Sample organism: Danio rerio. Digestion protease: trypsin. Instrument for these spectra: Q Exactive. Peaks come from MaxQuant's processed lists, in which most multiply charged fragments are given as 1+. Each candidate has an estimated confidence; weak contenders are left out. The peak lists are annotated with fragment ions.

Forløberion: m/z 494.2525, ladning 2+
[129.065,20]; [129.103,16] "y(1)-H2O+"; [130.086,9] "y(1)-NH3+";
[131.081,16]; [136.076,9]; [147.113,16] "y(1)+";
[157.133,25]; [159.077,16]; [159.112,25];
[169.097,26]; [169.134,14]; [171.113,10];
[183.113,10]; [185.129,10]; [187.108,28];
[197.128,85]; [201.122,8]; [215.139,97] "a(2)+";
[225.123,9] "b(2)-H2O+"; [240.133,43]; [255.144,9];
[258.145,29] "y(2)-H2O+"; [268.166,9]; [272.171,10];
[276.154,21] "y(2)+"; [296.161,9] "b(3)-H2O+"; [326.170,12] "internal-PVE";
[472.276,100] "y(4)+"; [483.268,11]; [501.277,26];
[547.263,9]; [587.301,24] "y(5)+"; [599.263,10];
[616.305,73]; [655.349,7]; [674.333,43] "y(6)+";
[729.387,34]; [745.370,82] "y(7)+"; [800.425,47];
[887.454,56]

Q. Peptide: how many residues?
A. The peptide has 9 residues.

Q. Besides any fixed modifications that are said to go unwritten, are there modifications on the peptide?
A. None.

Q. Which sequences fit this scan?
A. EIASDPVEK
ID confidence: 99%

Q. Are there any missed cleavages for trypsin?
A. None were missed.